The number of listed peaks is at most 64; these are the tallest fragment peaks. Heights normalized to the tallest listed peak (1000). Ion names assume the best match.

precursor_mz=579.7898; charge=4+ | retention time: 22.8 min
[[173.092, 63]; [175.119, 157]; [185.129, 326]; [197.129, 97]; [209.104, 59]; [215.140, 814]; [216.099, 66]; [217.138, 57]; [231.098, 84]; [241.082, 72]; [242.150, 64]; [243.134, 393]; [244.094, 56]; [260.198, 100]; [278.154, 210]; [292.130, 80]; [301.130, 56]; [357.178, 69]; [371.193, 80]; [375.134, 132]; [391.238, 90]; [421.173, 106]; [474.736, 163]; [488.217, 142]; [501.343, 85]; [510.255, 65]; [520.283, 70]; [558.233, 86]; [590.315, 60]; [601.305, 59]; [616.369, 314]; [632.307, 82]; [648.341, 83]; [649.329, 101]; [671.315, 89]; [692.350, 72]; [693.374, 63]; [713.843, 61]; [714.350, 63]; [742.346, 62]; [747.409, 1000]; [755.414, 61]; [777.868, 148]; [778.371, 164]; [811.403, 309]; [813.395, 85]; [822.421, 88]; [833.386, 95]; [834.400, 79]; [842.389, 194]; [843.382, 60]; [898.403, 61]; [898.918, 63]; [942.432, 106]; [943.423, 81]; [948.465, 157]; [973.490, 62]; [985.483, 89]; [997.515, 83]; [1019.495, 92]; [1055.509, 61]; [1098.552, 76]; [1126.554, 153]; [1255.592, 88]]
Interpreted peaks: 278.154 [y2 +MK], 391.238 [y3 +L], 520.283 [y4 +E], 648.341 [y5 +Q], 811.403 [y6 +Y], 948.465 [y7 +H], 474.736 [y7++], 1019.495 [y8 +A], 510.255 [y8++], 243.134 [b2 +LE], 649.329 [b12++], 215.140 [a2], 242.150 [int. GAL], 371.193 [int. QEL], 421.173 [int. YQE], 558.233 [int. HYQE]
Ranking:
#1 LEESQSRPEGALAHYQELMK 90%
Theoretical neutral mass: 2315.1216 Da; Explained intensity: 34%; Bond coverage: 8 of 19; Measured neutral mass: 2315.130 Da

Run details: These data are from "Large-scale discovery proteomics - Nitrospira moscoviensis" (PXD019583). The sample was sourced from Nitrospira moscoviensis. Experimental condition: strain: M-1; genome: NZ_CP011801.1; material: cells; medium: NOB mineral salts medium with nitrite; setting: membrane bioreactor, steady state; extract: membrane protein fraction (DDM solubilised). The digesting enzyme was trypsin. MS/MS acquired on Q Exactive.